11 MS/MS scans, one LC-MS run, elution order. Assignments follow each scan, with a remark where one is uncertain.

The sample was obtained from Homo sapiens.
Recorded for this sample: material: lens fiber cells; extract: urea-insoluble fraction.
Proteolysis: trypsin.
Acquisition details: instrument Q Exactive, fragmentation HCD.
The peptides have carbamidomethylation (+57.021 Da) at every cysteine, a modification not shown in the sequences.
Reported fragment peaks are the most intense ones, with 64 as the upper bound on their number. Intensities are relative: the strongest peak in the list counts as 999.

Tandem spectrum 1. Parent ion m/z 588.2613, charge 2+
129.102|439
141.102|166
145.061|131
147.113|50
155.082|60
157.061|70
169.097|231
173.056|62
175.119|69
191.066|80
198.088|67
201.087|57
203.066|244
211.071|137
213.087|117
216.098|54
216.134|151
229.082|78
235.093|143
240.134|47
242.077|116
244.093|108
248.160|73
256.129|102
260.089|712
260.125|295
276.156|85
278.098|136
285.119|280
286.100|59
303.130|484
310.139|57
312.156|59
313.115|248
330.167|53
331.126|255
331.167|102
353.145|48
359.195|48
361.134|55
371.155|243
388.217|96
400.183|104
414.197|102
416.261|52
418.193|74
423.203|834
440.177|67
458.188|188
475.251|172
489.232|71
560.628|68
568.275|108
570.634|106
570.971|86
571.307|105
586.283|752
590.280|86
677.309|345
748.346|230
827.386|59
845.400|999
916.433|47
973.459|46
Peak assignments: int(AP-CO) (141.102), y2-H2O (145.061), int(PG) (155.082), int(AP) (169.097), int(DG) (173.056), b2 (203.066), int(SK) (216.134), int(APA) (240.134), b3-H2O (242.077), int(DGA) (244.093), int(PAS) (256.129), b3 (260.089), y3 (260.125), a4 (303.130), b4-H2O (313.115), b4 (331.126), int(ASDS) (361.134), int(PASD) (371.155), y4 (388.217), y9-H2O++ (414.197), int(SDSK) (418.193), y9++ (423.203), int(PASDS) (458.188), y5 (475.251), int(PASDSK) (586.283), y6 (590.280), y7 (677.309), y8 (748.346), y9-H2O (827.386), y9 (845.400), y10 (916.433), y11 (973.459)
Peptide: SDGAPASDSKPGS (0.99)
PTMs: none
Monoisotopic mass: 1174.5102 Da
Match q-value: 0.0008
Taxon: Homo sapiens
Measured neutral mass: 1174.508 Da

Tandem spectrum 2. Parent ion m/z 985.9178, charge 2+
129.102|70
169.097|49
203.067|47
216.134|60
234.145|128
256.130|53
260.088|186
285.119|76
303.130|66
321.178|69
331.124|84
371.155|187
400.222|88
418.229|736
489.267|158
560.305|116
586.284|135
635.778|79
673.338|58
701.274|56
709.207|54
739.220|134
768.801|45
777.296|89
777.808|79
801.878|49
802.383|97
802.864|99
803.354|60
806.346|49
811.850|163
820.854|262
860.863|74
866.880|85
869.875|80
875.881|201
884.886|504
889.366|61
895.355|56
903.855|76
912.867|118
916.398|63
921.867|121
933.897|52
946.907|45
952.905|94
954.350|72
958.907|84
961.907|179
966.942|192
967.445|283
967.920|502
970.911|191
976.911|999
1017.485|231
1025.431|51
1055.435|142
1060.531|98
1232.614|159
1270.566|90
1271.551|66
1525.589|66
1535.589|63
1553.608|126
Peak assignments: y1-H2O (129.102), int(AP) (169.097), b2 (203.067), y2-H2O (216.134), y2 (234.145), int(PAS) (256.130), b3 (260.088), a4 (303.130), y3 (321.178), b4 (331.124), y4-H2O (400.222), y4 (418.229), y5 (489.267), y6 (560.305), b8 (739.220), b17-NH3++ (768.801), y17-H2O++ (811.850), y17++ (820.854), y19-H2O++ (875.881), y19++ (884.886), b20-H2O++ (903.855), b20++ (912.867), y20-NH3++ (933.897), b10 (954.350), p-H2O++ (976.911), y11 (1017.485), y13 (1232.614), b17-H2O (1535.589), b17 (1553.608)
Peptide: SDGAPASDSKPGSSEAAPSSK and a potassium ion in place of a proton (+37.956 Da), position not fixed by the fragments (0.90)
Taxon: Homo sapiens
Measured neutral mass: 1969.821 Da

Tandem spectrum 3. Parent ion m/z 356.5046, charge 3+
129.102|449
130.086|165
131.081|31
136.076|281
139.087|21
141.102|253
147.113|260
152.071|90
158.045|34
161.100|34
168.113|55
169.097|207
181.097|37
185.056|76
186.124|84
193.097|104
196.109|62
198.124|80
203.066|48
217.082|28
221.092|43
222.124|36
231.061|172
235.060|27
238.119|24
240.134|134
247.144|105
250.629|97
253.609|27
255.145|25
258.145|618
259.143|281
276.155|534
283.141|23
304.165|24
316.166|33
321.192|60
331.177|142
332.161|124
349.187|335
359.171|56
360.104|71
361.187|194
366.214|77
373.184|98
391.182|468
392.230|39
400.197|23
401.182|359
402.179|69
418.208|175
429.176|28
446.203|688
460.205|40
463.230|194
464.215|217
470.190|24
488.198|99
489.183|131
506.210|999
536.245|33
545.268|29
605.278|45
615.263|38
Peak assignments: y1-H2O (129.102), y1-NH3 (130.086), Imm-Y (136.076), y1 (147.113), b2-H2O (168.113), b2-NH3 (169.097), b2 (186.124), int(GY-CO) (193.097), int(N[Deamidated]D-CO) (203.066), int(GY) (221.092), int(N[Deamidated]D) (231.061), y4++ (253.609), y2-H2O (258.145), y2 (276.155), a3 (321.192), b3-H2O (331.177), b3-NH3 (332.161), b3 (349.187), int(N[Deamidated]DE) (360.104), y3 (391.182), b4-NH3 (446.203), b4 (463.230), y4-H2O (488.198), y4-NH3 (489.183), y4 (506.210), b5-NH3 (545.268), y5 (605.278)
Peptide: KGYNVN[Deamidated]DEK (0.99)
PTMs: deamidation on N6
Monoisotopic mass: 1066.4931 Da
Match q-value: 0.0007
Taxon: Homo sapiens
Measured neutral mass: 1066.492 Da

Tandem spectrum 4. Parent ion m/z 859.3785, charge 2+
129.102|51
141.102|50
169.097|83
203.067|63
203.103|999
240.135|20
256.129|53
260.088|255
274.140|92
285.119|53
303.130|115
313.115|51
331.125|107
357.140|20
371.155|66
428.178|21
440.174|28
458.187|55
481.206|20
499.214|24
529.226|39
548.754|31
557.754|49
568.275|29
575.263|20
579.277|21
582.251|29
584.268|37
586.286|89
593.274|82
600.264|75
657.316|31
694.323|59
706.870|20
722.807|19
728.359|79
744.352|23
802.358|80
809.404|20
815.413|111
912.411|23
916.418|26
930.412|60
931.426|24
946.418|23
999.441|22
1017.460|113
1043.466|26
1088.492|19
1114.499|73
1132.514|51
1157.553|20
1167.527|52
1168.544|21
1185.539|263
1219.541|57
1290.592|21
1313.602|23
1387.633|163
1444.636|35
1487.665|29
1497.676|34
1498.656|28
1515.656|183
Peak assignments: int(AP-CO) (141.102), int(AP) (169.097), b2 (203.067), y2 (203.103), int(APA) (240.135), y3-H2O (256.129), b3 (260.088), y3 (274.140), a4 (303.130), b4-H2O (313.115), b4 (331.125), int(PASD) (371.155), b5 (428.178), int(PASDS) (458.187), b6-H2O (481.206), b6 (499.214), int(PGSSEA) (529.226), y12-H2O++ (557.754), int(PASDSK) (586.286), y15++ (694.323), b16++ (722.807), y9 (802.358), y12-H2O (1114.499), y12 (1132.514), y13 (1219.541), y14 (1290.592), y15 (1387.633), a17 (1487.665), y17-H2O (1497.676), b17 (1515.656)
Peptide: SDGAPASDSKPGSSEAAPS (0.99)
PTMs: none
Monoisotopic mass: 1716.7439 Da
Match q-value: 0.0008
Taxon: Homo sapiens
Measured neutral mass: 1716.742 Da

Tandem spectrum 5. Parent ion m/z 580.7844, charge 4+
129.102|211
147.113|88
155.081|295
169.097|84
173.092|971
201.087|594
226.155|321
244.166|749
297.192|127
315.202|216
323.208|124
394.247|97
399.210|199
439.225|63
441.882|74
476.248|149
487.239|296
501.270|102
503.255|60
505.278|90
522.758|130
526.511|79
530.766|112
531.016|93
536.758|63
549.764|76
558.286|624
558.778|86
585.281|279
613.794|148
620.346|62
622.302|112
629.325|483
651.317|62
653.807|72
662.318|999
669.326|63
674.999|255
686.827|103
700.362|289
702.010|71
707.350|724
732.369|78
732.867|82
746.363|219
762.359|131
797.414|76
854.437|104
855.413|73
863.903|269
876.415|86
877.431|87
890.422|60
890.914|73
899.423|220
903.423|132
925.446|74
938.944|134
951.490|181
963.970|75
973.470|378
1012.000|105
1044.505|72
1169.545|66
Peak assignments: no assignments
Peptide: unknown
Measured neutral mass: 2319.108 Da

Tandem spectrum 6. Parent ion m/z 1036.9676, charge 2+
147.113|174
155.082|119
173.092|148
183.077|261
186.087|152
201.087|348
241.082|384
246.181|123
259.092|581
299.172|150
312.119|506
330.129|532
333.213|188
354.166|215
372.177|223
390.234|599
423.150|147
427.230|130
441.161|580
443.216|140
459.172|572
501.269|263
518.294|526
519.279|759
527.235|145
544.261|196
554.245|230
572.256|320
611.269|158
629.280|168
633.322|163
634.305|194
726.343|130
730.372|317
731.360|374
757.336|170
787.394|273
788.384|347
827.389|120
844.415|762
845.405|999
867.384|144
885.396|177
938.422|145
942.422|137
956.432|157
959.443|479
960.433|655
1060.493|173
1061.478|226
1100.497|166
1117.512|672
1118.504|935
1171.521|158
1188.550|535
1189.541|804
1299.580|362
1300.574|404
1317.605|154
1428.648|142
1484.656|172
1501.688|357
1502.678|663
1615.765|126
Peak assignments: y1 (147.113), int(GP) (155.082), a2 (173.092), b2-H2O (183.077), int(GQ) (186.087), b2 (201.087), int(EE-H2O) (241.082), y2 (246.181), int(EE) (259.092), int(LGQ) (299.172), b3-H2O (312.119), b3 (330.129), y3 (333.213), int(EEL-H2O) (354.166), int(EEL) (372.177), y4 (390.234), int(LGQQ) (427.230), b4-H2O (441.161), int(AEEL) (443.216), b4 (459.172), y5-NH3 (501.269), y5 (518.294), a5 (544.261), b5-H2O (554.245), b5 (572.256), b6-H2O (611.269), b6 (629.280), y6 (633.322), y7 (730.372), b7 (757.336), y8 (787.394), y9-NH3 (827.389), y9 (844.415), b8-H2O (867.384), b8 (885.396), b9-H2O (938.422), y10-NH3 (942.422), b9 (956.432), y10 (959.443), y11 (1060.493), y12 (1117.512), y13-NH3 (1171.521), y13 (1188.550), y14-NH3 (1299.580), y14-NH3 isotope (1300.574), y16-NH3 (1484.656), y16 (1501.688)
Peptide: EAEELGQQAGTN[Deamidated]GGPDQGSVK (0.90); else EAEELGQQAGTNGGPDQ[Deamidated]GSVK (0.05)
These differ only in where the modification sits.
PTMs: deamidation on N12
Monoisotopic mass: 2071.9294 Da
Taxon: Homo sapiens
Measured neutral mass: 2071.921 Da

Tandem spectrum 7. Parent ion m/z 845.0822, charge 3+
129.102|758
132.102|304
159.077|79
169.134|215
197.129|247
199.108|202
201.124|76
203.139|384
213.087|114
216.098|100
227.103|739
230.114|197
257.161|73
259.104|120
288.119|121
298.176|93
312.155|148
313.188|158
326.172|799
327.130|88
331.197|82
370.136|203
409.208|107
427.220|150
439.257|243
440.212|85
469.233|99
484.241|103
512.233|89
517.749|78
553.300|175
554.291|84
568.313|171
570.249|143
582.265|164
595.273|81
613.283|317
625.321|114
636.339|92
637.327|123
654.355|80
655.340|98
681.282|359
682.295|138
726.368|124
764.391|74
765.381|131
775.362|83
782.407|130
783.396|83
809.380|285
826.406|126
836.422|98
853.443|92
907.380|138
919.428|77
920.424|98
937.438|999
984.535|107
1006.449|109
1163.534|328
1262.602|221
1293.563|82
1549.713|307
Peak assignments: y1 (132.102), y2 (203.139), b3 (257.161), int(SNG) (259.104), int(TGE) (288.119), int(PDV) (312.155), y3-H2O (313.188), int(PEV) (326.172), y3 (331.197), int(SNGQ[Ammonia-loss]) (370.136), int(PEVT) (427.220), int(PVEL) (439.257), int(PEVTG) (484.241), b11++ (517.749), int(PVELN) (553.300), b6 (568.313), int(PDVSNG) (570.249), b12++ (582.265), int(PEVTGE) (613.283), b7-H2O (637.327), b7 (655.340), b16++ (775.362), b9-NH3 (809.380), b9 (826.406), b10-H2O (919.428), b10 (937.438), y9 (984.535), b12 (1163.534), b13 (1262.602), b16 (1549.713)
Peptide: GAKPDVSNGQ[Ammonia-loss]PEVTGEPVELNTQAL (0.45); else GAKPDVSN[Ammonia-loss]GQPEVTGEPVELNTQAL (0.25); else something unlisted (0.30)
These differ only in where the modification sits.
Measured neutral mass: 2532.225 Da

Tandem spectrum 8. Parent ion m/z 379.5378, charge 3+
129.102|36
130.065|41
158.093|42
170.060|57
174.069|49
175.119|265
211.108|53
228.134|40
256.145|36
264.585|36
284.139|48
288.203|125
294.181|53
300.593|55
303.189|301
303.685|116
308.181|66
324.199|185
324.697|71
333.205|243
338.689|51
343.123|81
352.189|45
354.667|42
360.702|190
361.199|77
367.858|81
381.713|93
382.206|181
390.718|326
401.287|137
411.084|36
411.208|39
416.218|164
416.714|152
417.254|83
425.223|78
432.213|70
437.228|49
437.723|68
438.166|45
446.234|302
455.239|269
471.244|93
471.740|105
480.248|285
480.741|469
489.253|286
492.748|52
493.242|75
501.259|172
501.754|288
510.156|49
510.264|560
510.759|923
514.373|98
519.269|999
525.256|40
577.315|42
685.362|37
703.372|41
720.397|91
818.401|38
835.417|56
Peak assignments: y1-NH3 (158.093), y1 (175.119), b2-NH3 (211.108), b2 (228.134), y2 (288.203), y6-H2O++ (381.713), y6-NH3++ (382.206), y6++ (390.718), y3 (401.287), int(QED[Cation:Ca]) (411.084), y7-H2O++ (446.234), y7++ (455.239), b4 (510.156), y8-H2O++ (510.264), y8-NH3++ (510.759), y4 (514.373), y8++ (519.269)
Peptide: VQEDIILLR with a calcium ion in place of two protons (+37.947 Da); the site is not settled (0.90)
Taxon: Homo sapiens
Measured neutral mass: 1135.592 Da

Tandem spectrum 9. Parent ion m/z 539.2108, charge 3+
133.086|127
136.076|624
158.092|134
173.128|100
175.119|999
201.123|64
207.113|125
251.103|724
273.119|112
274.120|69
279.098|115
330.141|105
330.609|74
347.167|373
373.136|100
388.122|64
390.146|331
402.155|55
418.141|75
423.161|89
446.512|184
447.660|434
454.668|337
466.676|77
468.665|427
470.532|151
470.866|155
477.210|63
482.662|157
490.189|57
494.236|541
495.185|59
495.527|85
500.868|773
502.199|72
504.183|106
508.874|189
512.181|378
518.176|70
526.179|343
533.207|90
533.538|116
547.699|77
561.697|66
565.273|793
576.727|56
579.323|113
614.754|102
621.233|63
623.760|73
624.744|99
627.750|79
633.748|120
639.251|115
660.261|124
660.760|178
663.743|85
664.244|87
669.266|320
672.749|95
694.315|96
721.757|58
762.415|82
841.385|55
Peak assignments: no assignments
Peptide: unidentified
Measured neutral mass: 1614.611 Da

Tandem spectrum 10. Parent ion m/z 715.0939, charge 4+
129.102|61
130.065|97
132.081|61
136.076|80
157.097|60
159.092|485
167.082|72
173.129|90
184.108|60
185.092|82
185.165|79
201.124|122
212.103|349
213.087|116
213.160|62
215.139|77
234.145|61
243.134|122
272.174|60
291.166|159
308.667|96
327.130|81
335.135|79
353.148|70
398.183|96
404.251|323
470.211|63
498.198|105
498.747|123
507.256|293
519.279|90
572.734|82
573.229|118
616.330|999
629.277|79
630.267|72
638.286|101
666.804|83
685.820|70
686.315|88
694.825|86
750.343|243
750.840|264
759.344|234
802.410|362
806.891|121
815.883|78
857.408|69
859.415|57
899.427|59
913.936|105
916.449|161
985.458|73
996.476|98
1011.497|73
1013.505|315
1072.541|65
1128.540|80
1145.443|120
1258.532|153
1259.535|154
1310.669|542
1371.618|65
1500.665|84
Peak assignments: y1-H2O (129.102), Imm-Y (136.076), int(PS-CO) (157.097), Imm-W (159.092), int(PS-H2O) (167.082), int(PN-CO) (184.108), int(PS) (185.092), int(LV-CO) (185.165), int(PN) (212.103), int(DP) (213.087), int(LV) (213.160), int(IE-CO) (215.139), y2 (234.145), int(IE) (243.134), y3 (291.166), y6++ (308.667), int(DPN) (327.130), b4-NH3 (353.148), int(PNW) (398.183), y4 (404.251), y9-NH3++ (498.747), y9++ (507.256), y5 (519.279), b10-H2O++ (572.734), b10-NH3++ (573.229), y6 (616.330), b11-H2O++ (629.277), b11++ (638.286), b12-H2O++ (685.820), b12-NH3++ (686.315), b12++ (694.825), b13-H2O++ (750.343), b13-NH3++ (750.840), b13++ (759.344), y7 (802.410), b14-H2O++ (806.891), b14++ (815.883), y8-NH3 (899.427), b16-H2O++ (913.936), y8 (916.449), y9-NH3 (996.476), y9 (1013.505), y10 (1128.540), b10-NH3 (1145.443), b11-NH3 (1258.532), b11-NH3 isotope (1259.535), b12-NH3 (1371.618), b13-NH3 (1500.665)
Peptide: QGPSYQN[Deamidated]DRDLIELVDPNWPDLGSK (0.55); else QGPSYQ[Deamidated]NDRDLIELVDPNWPDLGSK (0.35)
These differ only in where the modification sits.
Taxon: Homo sapiens
Measured neutral mass: 2856.346 Da

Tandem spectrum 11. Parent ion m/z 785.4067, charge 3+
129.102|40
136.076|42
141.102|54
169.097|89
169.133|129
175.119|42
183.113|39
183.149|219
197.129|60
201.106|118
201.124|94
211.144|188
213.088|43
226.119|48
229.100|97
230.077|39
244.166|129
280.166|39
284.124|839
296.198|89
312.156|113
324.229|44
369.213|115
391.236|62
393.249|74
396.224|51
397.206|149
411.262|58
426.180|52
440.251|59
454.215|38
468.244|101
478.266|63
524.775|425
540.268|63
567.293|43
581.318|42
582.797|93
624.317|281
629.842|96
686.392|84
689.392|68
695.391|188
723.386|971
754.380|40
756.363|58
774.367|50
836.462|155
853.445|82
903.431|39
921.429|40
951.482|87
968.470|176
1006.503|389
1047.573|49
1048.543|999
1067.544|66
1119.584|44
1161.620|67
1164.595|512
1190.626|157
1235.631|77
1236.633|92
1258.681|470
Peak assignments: no assignments
Peptide: no reliable match
Measured neutral mass: 2353.198 Da